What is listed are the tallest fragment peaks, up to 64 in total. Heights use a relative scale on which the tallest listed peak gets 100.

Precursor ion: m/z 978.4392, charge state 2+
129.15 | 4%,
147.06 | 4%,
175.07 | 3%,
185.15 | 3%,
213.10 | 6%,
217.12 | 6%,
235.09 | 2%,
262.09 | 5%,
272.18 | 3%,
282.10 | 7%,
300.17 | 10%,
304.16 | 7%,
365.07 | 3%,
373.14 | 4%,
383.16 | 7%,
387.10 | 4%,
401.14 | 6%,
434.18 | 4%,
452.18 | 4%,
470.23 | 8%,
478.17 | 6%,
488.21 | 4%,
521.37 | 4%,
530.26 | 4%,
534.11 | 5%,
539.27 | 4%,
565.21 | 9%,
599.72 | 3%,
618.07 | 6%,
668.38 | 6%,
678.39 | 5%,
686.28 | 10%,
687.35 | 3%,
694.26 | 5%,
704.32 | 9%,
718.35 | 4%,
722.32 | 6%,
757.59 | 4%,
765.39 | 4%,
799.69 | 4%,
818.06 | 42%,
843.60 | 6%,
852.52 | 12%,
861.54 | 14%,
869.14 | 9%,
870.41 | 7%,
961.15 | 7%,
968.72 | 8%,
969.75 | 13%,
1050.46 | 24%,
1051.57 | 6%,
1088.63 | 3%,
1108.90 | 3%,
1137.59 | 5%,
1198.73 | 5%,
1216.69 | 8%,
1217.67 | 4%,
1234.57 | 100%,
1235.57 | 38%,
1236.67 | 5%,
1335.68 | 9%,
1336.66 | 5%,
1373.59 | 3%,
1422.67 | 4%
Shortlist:
1. FSSPDSTPSPTSSLSSEDK: almost certain, 99%
Theoretical neutral mass: 1954.8644 Da
Share of listed intensity explained: 70%
Bond coverage: 13 of 18
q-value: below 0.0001
Observed mass: 1954.864 Da
Order taken from the database: F1-S2, P4-D5, P10-S12, S16-E17
Peak annotations:
| m/z | ion |
|---|---|
| 129.15 | y1-18 |
| 147.06 | y1 |
| 217.12 | b2-18 |
| 235.09 | b2 |
| 262.09 | y2 |
| 304.16 | b3-18 |
| 373.14 | y3-18 |
| 401.14 | b4-18 |
| 478.17 | y4 |
| 534.11 | b5 |
| 565.21 | y5 |
| 668.38 | y13^2 |
| 678.39 | y6 |
| 694.26 | a7 |
| 704.32 | b7-18 |
| 722.32 | b7 |
| 765.39 | y7 |
| 818.06 | y16^2 |
| 852.52 | y8 or y17-18^2 |
| 861.54 | y17^2 |
| 969.75 | precursor-18^2 |
| 1050.46 | y10 |
| 1051.57 | y10+i |
| 1137.59 | y11 |
| 1216.69 | y12-18 |
| 1217.67 | y12-18+i |
| 1234.57 | y12 |
| 1235.57 | y12+i |
| 1335.68 | y13 |
| 1336.66 | y13+i |
| 1373.59 | b14-18 |
| 1422.67 | y14 |

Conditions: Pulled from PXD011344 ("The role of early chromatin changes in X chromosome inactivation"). Species: Mus musculus. Sample conditions: strain: TX1072 female embryonic stem cell line or derived clone; material: embryonic stem cell nuclear extract; extract: anti-FLAG immunoprecipitation, on-bead digest. Enzyme: trypsin. MS/MS on Orbitrap Fusion, fragmentation by HCD. Fragment masses are of low resolution, good to about 0.5 m/z.